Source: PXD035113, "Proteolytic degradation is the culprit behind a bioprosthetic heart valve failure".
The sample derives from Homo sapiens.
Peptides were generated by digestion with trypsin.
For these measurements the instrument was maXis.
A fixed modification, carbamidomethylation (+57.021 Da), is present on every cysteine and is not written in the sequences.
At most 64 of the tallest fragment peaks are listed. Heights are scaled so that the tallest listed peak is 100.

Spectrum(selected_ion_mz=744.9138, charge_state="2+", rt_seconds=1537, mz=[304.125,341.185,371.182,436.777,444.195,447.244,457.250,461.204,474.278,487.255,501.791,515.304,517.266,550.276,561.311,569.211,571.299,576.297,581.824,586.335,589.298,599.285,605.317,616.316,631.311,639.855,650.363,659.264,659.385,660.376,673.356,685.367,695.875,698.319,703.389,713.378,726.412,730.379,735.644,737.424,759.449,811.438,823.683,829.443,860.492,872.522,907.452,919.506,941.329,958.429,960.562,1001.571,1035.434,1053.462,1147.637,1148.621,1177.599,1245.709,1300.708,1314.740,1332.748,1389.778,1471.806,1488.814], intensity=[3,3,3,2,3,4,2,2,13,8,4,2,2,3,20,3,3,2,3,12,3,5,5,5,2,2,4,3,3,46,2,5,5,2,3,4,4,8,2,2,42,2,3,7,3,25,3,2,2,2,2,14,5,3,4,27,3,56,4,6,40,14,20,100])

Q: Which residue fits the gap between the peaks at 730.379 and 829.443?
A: Taking the difference yields 99.064, in agreement with valine (V), residue mass 99.068.

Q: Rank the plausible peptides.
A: VGSPFELVVSGNKR (confidence 99%)

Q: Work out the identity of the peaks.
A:
m/z 341.185: b4
m/z 436.777: y8++
m/z 457.250: y4-NH3
m/z 461.204: internal SPFE
m/z 474.278: y4
m/z 487.255: internal PFEL
m/z 561.311: y5
m/z 599.285: b6-H2O
m/z 660.376: y6
m/z 730.379: b7
m/z 759.449: y7
m/z 811.438: b8-H2O
m/z 829.443: b8
m/z 872.522: y8
m/z 1001.571: y9
m/z 1148.621: y10
m/z 1245.709: y11
m/z 1314.740: y12-H2O
m/z 1332.748: y12
m/z 1488.814: parent

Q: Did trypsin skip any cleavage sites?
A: Missed sites: 1, after K13.